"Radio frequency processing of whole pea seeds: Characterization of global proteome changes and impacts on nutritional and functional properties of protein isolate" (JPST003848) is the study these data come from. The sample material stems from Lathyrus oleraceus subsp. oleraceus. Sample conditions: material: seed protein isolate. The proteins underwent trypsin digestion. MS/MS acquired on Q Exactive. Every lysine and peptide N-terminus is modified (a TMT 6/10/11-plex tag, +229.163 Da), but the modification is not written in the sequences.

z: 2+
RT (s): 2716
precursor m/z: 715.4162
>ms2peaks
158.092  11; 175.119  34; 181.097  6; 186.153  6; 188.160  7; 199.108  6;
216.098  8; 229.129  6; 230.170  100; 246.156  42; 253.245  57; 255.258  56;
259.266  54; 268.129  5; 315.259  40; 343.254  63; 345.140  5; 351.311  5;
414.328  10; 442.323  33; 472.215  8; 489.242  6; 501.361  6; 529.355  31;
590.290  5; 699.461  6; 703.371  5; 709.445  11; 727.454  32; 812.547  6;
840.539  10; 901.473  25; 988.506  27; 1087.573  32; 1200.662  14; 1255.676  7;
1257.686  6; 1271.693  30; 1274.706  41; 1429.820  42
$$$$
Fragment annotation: 175.12 (y1 +R), 246.16 (y2 +A), 489.24 (y4 +NE), 590.29 (y5 +T), 703.37 (y6 +I), 901.47 (y8 +PT), 988.51 (y9 +S), 1087.57 (y10 +V), 343.25 (b1 +L), 442.32 (b2 +V), 529.36 (b3 +S), 727.45 (b5 +PT), 840.54 (b6 +I), 158.09 (y1-17), 229.13 (y2-17), 472.22 (y4-17), 709.45 (b5-18), 315.26 (a1), 414.33 (a2), 501.36 (a3), 699.46 (a5), 812.55 (a6), 1429.82 (prec), 181.10 (int(PT-18)), 199.11 (int(PT)), 216.10 (int(TN)), 345.14 (int(TNE)), 230.17 (whole tag)
Proposed peptide: LVSPTITNEAR
Reliability: almost certain, 99%
Alternatives: none found
Mods: only the fixed ones; Calculated mass: 1428.8139 Da; Matched intensity: 68%; From protein: Uncharacterized protein (KIW84_076665, A0A9D5A3S9); Residues: 11-21; Organism: Pisum sativum; Observed mass: 1428.818 Da; Order not fixed by the main ion series: P4-T5, N8-E9